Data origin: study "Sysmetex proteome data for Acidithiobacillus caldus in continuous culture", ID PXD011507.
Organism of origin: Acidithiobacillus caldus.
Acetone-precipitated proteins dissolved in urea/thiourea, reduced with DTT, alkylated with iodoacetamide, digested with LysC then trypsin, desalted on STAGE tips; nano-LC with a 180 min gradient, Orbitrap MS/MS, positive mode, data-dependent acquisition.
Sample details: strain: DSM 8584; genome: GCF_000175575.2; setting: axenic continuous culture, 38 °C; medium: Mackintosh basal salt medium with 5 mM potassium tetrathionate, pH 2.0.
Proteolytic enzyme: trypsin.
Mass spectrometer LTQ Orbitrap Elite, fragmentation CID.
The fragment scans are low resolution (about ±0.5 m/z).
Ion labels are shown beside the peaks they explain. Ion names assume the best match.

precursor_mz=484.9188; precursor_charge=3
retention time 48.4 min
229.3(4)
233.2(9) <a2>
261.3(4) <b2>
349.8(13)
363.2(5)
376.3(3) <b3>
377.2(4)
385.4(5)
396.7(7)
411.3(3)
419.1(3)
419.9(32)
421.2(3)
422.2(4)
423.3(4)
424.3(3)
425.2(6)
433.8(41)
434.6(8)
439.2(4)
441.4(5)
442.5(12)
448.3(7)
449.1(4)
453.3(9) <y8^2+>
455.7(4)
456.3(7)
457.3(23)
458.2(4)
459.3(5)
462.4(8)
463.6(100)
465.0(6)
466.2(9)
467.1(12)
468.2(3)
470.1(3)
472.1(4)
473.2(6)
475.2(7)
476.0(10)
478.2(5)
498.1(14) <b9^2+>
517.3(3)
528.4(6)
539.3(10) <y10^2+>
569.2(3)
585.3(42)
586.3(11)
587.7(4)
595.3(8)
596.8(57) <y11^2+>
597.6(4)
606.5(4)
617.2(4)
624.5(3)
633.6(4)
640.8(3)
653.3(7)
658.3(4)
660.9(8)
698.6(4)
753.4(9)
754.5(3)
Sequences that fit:
- M[+15.9949]IDTALAMMGVKR | 0.95
Modifications: oxidation on M1 | Formula: C60H109N17O18S3 | Share of listed intensity explained: 17% | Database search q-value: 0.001 | Precursor neutral mass: 1451.735 Da | Stretches of unproven order: M1-I2, T4-A5, L6-M9, G10-R13